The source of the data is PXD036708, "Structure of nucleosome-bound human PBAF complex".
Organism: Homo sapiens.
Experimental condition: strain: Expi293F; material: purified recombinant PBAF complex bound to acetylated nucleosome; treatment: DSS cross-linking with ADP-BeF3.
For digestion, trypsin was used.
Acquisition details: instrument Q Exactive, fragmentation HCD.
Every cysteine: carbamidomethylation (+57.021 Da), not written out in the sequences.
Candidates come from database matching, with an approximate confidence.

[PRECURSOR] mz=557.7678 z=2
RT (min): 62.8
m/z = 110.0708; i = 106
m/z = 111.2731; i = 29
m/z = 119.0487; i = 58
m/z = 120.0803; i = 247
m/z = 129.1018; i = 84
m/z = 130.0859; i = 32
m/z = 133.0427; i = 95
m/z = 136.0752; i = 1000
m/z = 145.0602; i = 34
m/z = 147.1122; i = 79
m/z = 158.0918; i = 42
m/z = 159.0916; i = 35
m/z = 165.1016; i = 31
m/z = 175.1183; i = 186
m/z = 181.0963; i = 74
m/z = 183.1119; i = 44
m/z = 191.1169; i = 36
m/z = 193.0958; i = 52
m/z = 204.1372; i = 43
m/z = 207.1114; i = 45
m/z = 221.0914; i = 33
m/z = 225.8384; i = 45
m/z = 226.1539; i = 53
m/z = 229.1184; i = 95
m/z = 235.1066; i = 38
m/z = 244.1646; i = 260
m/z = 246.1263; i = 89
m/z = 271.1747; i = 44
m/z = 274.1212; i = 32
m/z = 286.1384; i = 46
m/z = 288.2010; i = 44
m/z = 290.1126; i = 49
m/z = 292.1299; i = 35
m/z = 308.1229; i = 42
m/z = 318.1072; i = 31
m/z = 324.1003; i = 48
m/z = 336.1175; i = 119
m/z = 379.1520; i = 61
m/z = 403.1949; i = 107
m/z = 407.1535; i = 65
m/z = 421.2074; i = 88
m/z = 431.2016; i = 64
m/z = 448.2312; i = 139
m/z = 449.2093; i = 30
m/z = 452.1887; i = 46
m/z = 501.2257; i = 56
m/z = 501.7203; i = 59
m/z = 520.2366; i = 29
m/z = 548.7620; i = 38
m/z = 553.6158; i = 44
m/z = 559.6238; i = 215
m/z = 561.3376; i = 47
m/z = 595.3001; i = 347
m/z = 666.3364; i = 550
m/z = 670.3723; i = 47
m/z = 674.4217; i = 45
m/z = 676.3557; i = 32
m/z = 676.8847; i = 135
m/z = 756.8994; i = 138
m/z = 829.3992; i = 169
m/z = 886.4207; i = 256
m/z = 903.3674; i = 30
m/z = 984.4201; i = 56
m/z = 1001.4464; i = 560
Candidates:
- LN(deam)GYAFCIR, 99%
Error: -6.0 ppm; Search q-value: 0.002; Source protein: INO80 complex subunit D (INO80D, Q53TQ3); Order not shown by the fragments: none
Peaks accounted for:
mz,ion
120.0803,F immonium
133.0427,C(cam) immonium
136.0752,Y immonium
158.0918,y1-NH3
175.1183,y1
193.0958,GY-CO internal
207.1114,YA-CO internal
221.0914,GY internal
229.1184,b2
235.1066,YA internal
246.1263,CI-CO internal
271.1747,y2-NH3
274.1212,CI internal
286.1384,b3
288.2010,y2
292.1299,GYA internal
336.1175,N(deam)GY internal
407.1535,N(deam)GYA internal
431.2016,y3-NH3
448.2312,y3
501.2257,y8++
520.2366,b5
548.7620,parent-H2O++
595.3001,y4
666.3364,y5
829.3992,y6
886.4207,y7
984.4201,y8-NH3
1001.4464,y8